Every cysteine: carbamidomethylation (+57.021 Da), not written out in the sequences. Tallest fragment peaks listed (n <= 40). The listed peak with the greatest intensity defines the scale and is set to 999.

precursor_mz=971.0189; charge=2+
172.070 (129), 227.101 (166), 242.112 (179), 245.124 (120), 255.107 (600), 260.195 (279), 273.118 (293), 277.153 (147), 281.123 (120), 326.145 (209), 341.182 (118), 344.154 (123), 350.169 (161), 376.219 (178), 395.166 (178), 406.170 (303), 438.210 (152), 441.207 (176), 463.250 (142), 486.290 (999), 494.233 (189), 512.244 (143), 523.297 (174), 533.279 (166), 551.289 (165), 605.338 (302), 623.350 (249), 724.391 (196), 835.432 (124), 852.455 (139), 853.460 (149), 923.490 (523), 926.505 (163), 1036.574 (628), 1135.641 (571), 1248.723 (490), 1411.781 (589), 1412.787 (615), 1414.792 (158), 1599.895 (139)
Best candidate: GNTASVYLVIAQTHPELK
Confidence: secure
Lower-ranked matches: none
Elemental formula: C87H141N23O27
Monoisotopic mass: 1940.0367 Da
Error: -6.9 ppm
Bond coverage: 13 of 17
Assignments:
486.290  y(4)
1036.574  y(9)
1412.787  y(12) isotope
255.107  b(3)-H2O
1411.781  y(12)
1135.641  y(10)
923.490  y(8)
1248.723  y(11)
605.338  y(5)-H2O
273.118  b(3)
260.195  y(2)
623.350  y(5)
326.145  b(4)-H2O
724.391  y(6)
376.219  internal VYL
227.101  internal PE
350.169  internal SVY
438.210  internal AQTH
853.460  y(7) isotope
277.153  internal YL
512.244  b(6)-H2O
463.250  internal SVYL
852.455  y(7)
172.070  b(2)
835.432  y(7)-NH3
344.154  b(4)
245.124  a(3)

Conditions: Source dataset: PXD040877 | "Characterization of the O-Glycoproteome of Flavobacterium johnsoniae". The analysed material came from Flavobacterium johnsoniae UW101. Experimental condition: strain: UW101; material: soluble fraction; extract: SDS-PAGE gel bands, trypsin digest. The peptides result from digestion with trypsin. MS instrument: Orbitrap Fusion Lumos.